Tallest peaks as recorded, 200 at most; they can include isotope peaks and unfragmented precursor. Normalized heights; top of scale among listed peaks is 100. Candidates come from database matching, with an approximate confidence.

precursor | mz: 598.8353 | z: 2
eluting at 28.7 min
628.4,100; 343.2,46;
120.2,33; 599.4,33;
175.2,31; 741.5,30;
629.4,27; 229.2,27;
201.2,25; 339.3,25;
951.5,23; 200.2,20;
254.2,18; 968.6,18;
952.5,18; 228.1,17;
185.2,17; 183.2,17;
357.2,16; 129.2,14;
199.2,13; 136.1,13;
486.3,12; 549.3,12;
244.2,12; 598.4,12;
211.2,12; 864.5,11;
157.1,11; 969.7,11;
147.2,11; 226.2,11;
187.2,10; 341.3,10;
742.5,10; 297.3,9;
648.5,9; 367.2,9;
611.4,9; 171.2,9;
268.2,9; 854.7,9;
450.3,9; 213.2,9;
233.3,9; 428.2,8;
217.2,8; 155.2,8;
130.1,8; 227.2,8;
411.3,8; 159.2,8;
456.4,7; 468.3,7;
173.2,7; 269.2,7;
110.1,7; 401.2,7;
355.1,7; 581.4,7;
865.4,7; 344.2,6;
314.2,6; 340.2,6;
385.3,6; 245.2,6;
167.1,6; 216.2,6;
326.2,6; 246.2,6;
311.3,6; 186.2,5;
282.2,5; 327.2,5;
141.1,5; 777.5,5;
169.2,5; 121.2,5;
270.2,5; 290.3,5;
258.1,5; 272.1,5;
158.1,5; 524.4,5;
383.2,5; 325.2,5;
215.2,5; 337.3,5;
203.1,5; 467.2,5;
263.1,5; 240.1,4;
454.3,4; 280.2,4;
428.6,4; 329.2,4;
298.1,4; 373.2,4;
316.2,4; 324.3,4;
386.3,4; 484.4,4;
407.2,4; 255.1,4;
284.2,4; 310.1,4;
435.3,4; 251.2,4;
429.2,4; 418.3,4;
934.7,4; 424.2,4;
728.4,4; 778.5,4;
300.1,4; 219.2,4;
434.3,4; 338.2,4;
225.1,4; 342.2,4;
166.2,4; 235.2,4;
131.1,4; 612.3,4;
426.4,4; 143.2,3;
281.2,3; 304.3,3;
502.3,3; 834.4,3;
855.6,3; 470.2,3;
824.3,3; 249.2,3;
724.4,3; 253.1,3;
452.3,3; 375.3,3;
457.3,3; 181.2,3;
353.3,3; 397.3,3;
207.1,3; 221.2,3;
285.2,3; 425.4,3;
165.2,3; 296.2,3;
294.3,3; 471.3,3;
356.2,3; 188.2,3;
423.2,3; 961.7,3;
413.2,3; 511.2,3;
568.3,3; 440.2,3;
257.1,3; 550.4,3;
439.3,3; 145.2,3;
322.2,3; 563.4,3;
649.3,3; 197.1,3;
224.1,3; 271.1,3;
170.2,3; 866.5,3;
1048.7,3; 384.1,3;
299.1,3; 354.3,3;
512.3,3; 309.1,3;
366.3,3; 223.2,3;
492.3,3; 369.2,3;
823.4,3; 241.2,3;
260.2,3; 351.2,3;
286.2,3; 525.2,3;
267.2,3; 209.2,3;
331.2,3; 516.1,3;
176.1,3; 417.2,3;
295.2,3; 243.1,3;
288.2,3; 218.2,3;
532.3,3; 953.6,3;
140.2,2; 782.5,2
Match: VENLLPLQDR (prob. 0.99)
PTMs: none; Chemical formula: C52H89N15O17; Theoretical neutral mass: 1195.6561 Da; Precursor error: -0.0 ppm; Explained intensity: 28%; Bonds covered: 7 of 9; Protein match: Golgin subfamily A member 2 (LOC551520, A0A7M7RAK4); Species: Apis mellifera; Precursor neutral mass: 1195.656 Da
Annotation:
157.1 y(1)-H2O
175.2 y(1)
201.2 a(2)
211.2 b(2)-H2O
229.2 b(2)
290.3 y(2)
325.2 b(3)-H2O
326.2 b(3)-NH3
343.2 b(3)
418.3 y(3)
439.3 b(4)-NH3
456.4 b(4)
611.4 y(5)-NH3
612.3 y(5)-NH3 13C
628.4 y(5)
629.4 y(5) 13C
648.5 b(6)-H2O
741.5 y(6)
742.5 y(6) 13C
854.7 y(7)
855.6 y(7) 13C
968.6 y(8)
969.7 y(8) 13C

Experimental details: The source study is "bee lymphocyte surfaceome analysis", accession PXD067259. The sample is from Apis mellifera. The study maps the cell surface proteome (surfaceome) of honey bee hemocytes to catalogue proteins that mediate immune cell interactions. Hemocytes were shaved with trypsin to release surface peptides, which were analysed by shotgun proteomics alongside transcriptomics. Sample conditions: material: hemocytes; extract: cell-surface tryptic shaving peptides. Protein digestion was performed with trypsin. The fragmentation method was HCD, and the measurements were made on Orbitrap Exploris 240. Fragment tolerance: 0.5 m/z.